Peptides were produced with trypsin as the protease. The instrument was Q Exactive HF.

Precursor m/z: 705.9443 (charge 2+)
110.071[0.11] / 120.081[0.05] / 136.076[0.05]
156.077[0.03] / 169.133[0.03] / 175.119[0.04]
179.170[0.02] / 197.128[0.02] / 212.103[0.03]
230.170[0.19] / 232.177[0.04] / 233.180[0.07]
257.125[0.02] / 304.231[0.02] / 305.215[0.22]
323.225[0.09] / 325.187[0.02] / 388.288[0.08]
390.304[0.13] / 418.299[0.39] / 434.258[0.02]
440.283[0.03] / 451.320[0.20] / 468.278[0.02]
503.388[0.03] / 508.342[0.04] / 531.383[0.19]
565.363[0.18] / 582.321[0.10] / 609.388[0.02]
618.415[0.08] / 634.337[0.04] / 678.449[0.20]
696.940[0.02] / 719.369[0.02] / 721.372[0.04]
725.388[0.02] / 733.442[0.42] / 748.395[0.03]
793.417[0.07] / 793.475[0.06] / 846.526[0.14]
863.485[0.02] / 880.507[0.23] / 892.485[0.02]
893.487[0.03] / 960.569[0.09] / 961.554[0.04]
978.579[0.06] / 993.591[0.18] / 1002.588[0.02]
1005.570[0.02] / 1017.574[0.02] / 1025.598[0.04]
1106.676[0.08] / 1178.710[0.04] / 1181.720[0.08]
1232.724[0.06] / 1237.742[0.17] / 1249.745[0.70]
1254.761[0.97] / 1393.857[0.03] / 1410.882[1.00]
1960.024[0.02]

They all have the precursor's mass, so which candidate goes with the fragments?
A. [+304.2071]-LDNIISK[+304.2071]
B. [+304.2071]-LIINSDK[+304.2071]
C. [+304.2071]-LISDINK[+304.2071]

C, sequence [+304.2071]-LISDINK[+304.2071]. Match counts for b and y ions: 4 for A, 6 for B and 12 for C.

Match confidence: 99%
Ions assigned: cleaved tag (305.22), a1 (390.30), b1 (418.30), y1 (451.32), a2 (503.39), b2 (531.38), y2 (565.36), b3 (618.42), y3 (678.45), precursor-H2O++ (696.94), b4 (733.44), y4 (793.48), b5 (846.53), y5-NH3 (863.49), y5 (880.51), b6 (960.57), y6 (993.59), precursor (1410.88)